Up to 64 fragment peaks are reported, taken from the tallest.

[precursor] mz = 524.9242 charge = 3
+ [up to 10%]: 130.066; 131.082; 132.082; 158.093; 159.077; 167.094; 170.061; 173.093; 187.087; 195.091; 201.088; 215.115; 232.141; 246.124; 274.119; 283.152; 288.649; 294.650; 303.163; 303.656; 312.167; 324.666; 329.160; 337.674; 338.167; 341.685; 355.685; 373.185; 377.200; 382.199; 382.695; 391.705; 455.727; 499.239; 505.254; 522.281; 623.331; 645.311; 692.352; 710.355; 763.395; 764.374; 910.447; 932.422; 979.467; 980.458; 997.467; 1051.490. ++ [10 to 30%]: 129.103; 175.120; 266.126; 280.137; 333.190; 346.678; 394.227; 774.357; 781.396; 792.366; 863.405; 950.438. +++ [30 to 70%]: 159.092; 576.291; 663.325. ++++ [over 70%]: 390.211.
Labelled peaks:
y1 175.120
y2 232.141
y3 333.190
y4 390.211
y5 576.291
y5²⁺ 288.649
y6 663.325
y7 792.366
y8 863.405
y9 950.438
y10 1051.490
b4 394.227
b5 522.281
b6 623.331
b6²⁺ 312.167
b7 710.355
b7²⁺ 355.685
b8 781.396
b9 910.447
b9²⁺ 455.727
b10 997.467
b10²⁺ 499.239
y1-NH3 158.093
y2-NH3 215.115
y4-NH3 373.185
y5-NH3²⁺ 280.137
y6-H2O 645.311
y7-H2O 774.357
y9-H2O 932.422
b4-NH3 377.200
b5-NH3 505.254
b6-H2O²⁺ 303.163
b6-NH3²⁺ 303.656
b7-H2O 692.352
b7-H2O²⁺ 346.678
b8-H2O 763.395
b8-NH3 764.374
b8-H2O²⁺ 382.199
b8-NH3²⁺ 382.695
b10-H2O 979.467
b10-NH3 980.458
internal-SA-CO 131.082
internal-SA 159.077
internal-AE-CO 173.093
internal-AE 201.088
internal-SW-CO 246.124
internal-HQ 266.126
internal-SW 274.119
imm. W 159.092
Peptide call: KAGHQTSAESWGTGR
Match confidence: very strong, 99%
Modified residues: none; Molecular formula: C65H101N23O23; Explained intensity: 88%; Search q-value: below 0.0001

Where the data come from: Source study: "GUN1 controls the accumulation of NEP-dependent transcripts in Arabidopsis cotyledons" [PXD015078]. The sample was prepared from Arabidopsis thaliana. Soluble protein extracts from 6-day-old seedlings grown on plates with or without the plastid translation inhibitor lincomycin were analysed by DDA proteomics to find chloroplast transit peptide fragments. Wild type and gun1 mutants were compared; the runs here are wild type (Col-0) only. Sample details: strain: Col-0; genotype: wild type; material: seedlings (cotyledons); treatment: lincomycin; time: 6 days after sowing; extract: soluble protein fraction. For digestion, trypsin was used. Acquisition was done on Q Exactive.